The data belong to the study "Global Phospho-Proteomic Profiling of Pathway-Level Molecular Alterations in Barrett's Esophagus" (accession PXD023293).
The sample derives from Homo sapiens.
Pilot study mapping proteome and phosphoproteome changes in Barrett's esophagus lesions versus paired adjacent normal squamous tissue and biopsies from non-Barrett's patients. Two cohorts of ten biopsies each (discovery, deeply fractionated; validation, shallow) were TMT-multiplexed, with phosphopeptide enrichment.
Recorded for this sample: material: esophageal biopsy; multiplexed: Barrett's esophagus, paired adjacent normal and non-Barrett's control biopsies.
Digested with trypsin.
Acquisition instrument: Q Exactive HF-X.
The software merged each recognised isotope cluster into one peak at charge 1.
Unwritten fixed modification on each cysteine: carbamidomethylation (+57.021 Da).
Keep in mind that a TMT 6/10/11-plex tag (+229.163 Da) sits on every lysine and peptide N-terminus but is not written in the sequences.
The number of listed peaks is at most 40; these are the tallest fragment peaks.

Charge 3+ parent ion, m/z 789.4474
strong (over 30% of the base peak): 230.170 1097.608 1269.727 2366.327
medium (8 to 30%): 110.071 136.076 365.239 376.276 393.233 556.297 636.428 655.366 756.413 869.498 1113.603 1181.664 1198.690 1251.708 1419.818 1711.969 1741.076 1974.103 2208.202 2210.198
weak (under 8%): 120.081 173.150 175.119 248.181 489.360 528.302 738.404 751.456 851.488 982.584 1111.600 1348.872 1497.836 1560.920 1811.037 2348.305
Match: YYVTIIDAPGHRDFIK (prob. 99%)
Modifications: only the fixed ones
Elemental formula: C106[13C]8H174N24[15N]2O28
Calculated monoisotopic mass: 2365.3200 Da
Error: +0.2 ppm
Bond coverage: 12 of 15
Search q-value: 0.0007
Precursor neutral mass: 2365.320 Da
Fragment matches: y1 376.276; y2 489.360; y3 636.428; y4 751.456; y8 1198.690; y9 1269.727; y11 1497.836; y13 1711.969; y14 1811.037; y15 1974.103; b1 393.233; b2 556.297; b3 655.366; b4 756.413; b5 869.498; b6 982.584; b7 1097.608; y8-NH3 1181.664; y9-H2O 1251.708; b4-H2O 738.404; b5-H2O 851.488; a1 365.239; a2 528.302; prec 2366.327; H immonium 110.071; F immonium 120.081; Y immonium 136.076; whole tag 230.170